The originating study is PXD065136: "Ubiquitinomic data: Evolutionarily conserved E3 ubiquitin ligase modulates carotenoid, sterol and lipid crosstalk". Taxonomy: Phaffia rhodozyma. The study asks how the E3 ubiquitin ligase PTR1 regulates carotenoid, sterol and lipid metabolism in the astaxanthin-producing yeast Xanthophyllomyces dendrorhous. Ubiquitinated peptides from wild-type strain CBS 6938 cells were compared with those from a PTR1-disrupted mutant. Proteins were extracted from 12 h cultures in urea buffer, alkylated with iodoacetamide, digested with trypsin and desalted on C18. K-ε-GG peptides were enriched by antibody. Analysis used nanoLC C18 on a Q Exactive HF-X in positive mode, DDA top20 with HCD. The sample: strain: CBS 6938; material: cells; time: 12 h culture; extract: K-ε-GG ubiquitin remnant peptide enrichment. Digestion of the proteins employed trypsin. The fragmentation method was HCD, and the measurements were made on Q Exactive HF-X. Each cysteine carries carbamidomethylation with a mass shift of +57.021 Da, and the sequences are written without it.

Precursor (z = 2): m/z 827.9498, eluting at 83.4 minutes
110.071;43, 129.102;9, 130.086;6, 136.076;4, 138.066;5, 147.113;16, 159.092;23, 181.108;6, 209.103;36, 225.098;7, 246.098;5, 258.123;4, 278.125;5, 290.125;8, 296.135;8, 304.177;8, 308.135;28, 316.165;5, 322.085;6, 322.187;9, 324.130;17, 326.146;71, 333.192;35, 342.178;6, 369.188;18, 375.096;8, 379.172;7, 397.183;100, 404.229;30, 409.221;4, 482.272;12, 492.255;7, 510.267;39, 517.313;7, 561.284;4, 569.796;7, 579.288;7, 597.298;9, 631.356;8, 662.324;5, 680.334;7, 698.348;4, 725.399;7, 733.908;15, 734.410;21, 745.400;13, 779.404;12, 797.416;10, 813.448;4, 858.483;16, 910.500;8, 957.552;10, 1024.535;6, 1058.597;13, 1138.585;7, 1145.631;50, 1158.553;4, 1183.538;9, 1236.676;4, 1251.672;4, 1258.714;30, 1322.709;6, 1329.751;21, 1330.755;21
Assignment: TSHAISTVLNNIAWK, 0.99
PTMs: none; Elemental formula: C74H119N21O22; Cleavages seen: 13 of 14; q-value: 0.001; Neutral mass: 1653.885 Da; Cleavage: one end was not made by the enzyme; Order not shown by the fragments: T1-S2
Peak labels:
147.113: y1 +K
333.192: y2 +W
404.229: y3 +A
517.313: y4 +I
631.356: y5 +N
745.400: y6 +N
858.483: y7 +L
957.552: y8 +V
1058.597: y9 +T
1145.631: y10 +S
1258.714: y11 +I
1329.751: y12 +A
733.908: y13^2 +H
326.146: b3 +TSH
397.183: b4 +A
510.267: b5 +I
597.298: b6 +S
698.348: b7 +T
797.416: b8 +V
910.500: b9 +L
1024.535: b10 +N
1138.585: b11 +N
569.796: b11^2
1251.672: b12 +I
1322.709: b13 +A
129.102: y1-18
130.086: y1-17
316.165: y2-17
725.399: y13-17^2
308.135: b3-18
379.172: b4-18
492.255: b5-18
579.288: b6-18
680.334: b7-18
779.404: b8-18
561.284: b11-17^2
369.188: a4
482.272: a5
181.108: internal HA-28
209.103: internal HA
225.098: internal SH
258.123: internal AW
278.125: internal SHA-18
296.135: internal SHA
322.187: internal HAI
342.178: internal LNN
409.221: internal SHAI
110.071: Imm-H
159.092: Imm-W
734.410: y13^2 isotope
1330.755: y12 isotope